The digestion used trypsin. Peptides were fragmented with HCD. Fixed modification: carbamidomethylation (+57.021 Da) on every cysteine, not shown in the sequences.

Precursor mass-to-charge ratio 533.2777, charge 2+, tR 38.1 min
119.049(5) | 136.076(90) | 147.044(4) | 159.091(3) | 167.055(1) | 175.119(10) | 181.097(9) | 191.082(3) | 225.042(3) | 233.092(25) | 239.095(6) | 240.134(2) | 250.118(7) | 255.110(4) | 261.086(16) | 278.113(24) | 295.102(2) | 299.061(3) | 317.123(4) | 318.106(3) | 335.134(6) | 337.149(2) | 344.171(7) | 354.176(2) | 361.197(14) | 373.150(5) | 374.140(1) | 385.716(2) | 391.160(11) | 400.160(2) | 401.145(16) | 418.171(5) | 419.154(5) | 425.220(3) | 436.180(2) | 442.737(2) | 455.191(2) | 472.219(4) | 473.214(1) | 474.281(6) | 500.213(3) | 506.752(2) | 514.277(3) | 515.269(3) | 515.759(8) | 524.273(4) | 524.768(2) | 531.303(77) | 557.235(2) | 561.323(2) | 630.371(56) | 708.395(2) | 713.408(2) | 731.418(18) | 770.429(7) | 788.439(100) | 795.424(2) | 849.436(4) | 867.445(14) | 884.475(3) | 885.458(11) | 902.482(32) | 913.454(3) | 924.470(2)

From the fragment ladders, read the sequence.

With a charge of 2+, the precursor at m/z 533.2777 amounts to 1064.541 Da as a neutral molecule.

y ions, from the C-terminus, starting at water plus a proton (19.018):
y1 175.119: +156.101 = R
y2 361.197: +186.078 = W
y3 474.281: +113.084 = L/I
y4 531.303: +57.022 = G
y5 630.371: +99.068 = V
y6 731.418: +101.047 = T
y7 788.439: +57.021 = G
y8 902.482: +114.043 = N
Going from the last y ion to the whole peptide (MH+): 163.07 = Y

For the b series, read from the N-terminus and start from a proton (1.007):
b2 278.113: +277.106 = maybe N + Y; order not shown
b3 335.134: +57.021 = G
b4 436.180: +101.046 = T

The assignment is YNGTVGLWR, and calculation gives its mass as 1064.540 Da. The masses do not tell L from I, so that choice is not read from the ladders.

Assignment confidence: firm
Peak identities: 788.44 [y7]; 136.08 [imm Y]; 531.30 [y4]; 630.37 [y5]; 902.48 [y8]; 278.11 [b2]; 731.42 [y6]; 261.09 [b2-17]; 361.20 [y2]; 885.46 [y8-17]; 175.12 [y1]; 770.43 [y7-18]; 344.17 [y2-17]; 250.12 [a2]; 474.28 [y3]; 335.13 [b3]; 418.17 [b4-18]; 419.15 [b4-17]; 317.12 [b3-18]; 524.27 [parent-18^2+]; 884.48 [y8-18]; 159.09 [imm W]; 318.11 [b3-17]; 514.28 [y4-17]; 442.74 [y8-18^2+]; 524.77 [parent-17^2+]; 436.18 [b4]; 713.41 [y6-18]; 385.72 [y7-18^2+]